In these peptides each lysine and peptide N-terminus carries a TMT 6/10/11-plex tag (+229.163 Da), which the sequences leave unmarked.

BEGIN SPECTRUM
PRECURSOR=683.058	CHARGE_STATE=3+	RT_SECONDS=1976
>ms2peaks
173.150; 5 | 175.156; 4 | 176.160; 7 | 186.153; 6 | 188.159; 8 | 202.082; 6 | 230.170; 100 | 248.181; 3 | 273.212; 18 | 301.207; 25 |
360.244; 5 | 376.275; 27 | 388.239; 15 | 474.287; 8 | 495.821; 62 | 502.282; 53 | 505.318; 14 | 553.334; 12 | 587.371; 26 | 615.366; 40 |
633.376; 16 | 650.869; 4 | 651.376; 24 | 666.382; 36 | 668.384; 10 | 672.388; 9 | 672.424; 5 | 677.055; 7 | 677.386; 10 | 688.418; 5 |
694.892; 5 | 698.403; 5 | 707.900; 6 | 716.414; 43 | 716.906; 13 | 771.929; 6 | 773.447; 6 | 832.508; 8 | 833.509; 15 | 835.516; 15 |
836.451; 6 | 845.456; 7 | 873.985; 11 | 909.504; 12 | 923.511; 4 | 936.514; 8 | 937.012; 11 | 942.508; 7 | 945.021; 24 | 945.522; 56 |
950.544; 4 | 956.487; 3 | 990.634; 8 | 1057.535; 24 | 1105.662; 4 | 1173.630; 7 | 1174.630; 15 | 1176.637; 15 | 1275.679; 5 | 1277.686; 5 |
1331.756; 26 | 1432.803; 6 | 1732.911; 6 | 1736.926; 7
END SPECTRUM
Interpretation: ASNITPEDKQEK (99%)
Modified residues: only the fixed ones; Backbone bonds with an ion: 10 of 11; Order not shown by the fragments: P6-E7
Peak identities:
230.17,intact tag
495.82,y4++
502.28,b3
716.41,b5
615.37,b4
666.38,y7++
376.28,y1
587.37,a4
1331.76,y7
301.21,b1
1057.54,b8
273.21,a1
633.38,y3
388.24,b2
505.32,y2
716.91,y8++
553.33,y5++
873.99,y11++
677.39,p-NH3+++
474.29,a3
990.63,y4
677.06,p-H2O+++
942.51,b7
836.45,b11++
1432.80,y8
202.08,int. SN
707.90,b9++
773.45,y9++
771.93,b10++
688.42,a5
360.24,a2
698.40,b5-H2O
1105.66,y5
956.49,int. PEDKQE

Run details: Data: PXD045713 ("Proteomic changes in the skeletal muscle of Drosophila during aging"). Biological source: Drosophila melanogaster. Conditions of this sample: run type: fraction series; strain: w1118; material: thorax (skeletal muscle), male; mixed conditions: age 1 week and 8 weeks; fraction: 10. The proteins had been digested by trypsin. Acquisition: HCD on Orbitrap Fusion.